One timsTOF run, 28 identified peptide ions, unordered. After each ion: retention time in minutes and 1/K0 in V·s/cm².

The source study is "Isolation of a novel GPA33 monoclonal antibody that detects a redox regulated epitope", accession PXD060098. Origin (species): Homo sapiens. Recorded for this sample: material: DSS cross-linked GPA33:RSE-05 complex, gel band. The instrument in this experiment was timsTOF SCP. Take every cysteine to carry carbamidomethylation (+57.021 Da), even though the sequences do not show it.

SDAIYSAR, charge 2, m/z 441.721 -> 1/K0 0.789, RT 21.1 min
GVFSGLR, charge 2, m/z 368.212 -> 1/K0 0.740, RT 36.2 min
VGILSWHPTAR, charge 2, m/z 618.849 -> 1/K0 0.940, RT 38.9 min
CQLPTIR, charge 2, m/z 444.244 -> 1/K0 0.822, RT 33.0 min
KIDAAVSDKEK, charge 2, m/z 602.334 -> 1/K0 0.940, RT 14.7 min
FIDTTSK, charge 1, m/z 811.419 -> 1/K0 1.339, RT 19.8 min
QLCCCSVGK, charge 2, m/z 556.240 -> 1/K0 0.865, RT 18.5 min
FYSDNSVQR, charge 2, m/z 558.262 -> 1/K0 0.872, RT 22.2 min
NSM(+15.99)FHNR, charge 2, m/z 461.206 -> 1/K0 0.785, RT 11.2 min
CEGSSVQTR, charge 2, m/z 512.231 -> 1/K0 0.826, RT 10.1 min
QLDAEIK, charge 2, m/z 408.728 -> 1/K0 0.782, RT 30.5 min
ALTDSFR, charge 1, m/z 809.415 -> 1/K0 1.333, RT 30.5 min
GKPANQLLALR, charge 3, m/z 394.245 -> 1/K0 0.728, RT 37.0 min
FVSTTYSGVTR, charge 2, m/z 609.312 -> 1/K0 0.908, RT 30.9 min
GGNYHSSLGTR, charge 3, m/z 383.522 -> 1/K0 0.711, RT 15.3 min
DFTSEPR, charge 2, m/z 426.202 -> 1/K0 0.804, RT 20.8 min
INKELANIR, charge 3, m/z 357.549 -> 1/K0 0.738, RT 26.1 min
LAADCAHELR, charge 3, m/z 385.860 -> 1/K0 0.734, RT 22.1 min
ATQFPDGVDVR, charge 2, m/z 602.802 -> 1/K0 0.890, RT 37.5 min
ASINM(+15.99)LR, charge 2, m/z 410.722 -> 1/K0 0.778, RT 25.8 min
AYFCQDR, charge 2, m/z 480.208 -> 1/K0 0.813, RT 22.7 min
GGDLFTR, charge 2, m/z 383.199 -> 1/K0 0.737, RT 29.0 min
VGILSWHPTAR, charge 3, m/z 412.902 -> 1/K0 0.757, RT 38.9 min
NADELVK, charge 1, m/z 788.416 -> 1/K0 1.309, RT 20.1 min
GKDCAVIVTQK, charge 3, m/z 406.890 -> 1/K0 0.714, RT 21.2 min
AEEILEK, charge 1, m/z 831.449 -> 1/K0 1.337, RT 23.5 min
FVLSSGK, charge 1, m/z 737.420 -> 1/K0 1.296, RT 27.8 min
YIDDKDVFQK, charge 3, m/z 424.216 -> 1/K0 0.733, RT 31.6 min